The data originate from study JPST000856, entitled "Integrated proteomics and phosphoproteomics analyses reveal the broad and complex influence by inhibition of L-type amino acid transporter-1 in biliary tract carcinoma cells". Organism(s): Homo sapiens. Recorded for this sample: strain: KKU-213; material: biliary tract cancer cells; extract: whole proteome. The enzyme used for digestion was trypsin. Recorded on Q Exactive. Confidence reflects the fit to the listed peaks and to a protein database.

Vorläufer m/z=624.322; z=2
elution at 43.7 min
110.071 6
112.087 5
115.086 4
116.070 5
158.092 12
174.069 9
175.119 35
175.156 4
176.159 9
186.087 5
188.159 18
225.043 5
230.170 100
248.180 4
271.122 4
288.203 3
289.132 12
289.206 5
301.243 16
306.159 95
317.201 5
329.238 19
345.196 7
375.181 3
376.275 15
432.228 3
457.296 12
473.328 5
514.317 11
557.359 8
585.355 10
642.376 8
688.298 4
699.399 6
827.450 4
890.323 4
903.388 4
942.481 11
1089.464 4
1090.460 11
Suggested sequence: (+229.16)-VQGAGGQN(+0.98)MR (prob. 99%)
Modifications: a TMT 6/10/11-plex tag on the N-terminus and deamidation on N8
Formula: C47[13C]4H87N16[15N]O17S
Explained intensity: 72%
Species: Homo sapiens
Fragment ions:
y1	175.119
y2	306.159
b1	329.238
b2	457.296
b3	514.317
b4	585.355
b5	642.376
b6	699.399
b7	827.450
b8	942.481
y1-NH3	158.092
y2-NH3	289.132
a1	301.243
a4	557.359
internal-QG	186.087
immonium R-NH3	112.087
tag ion	230.170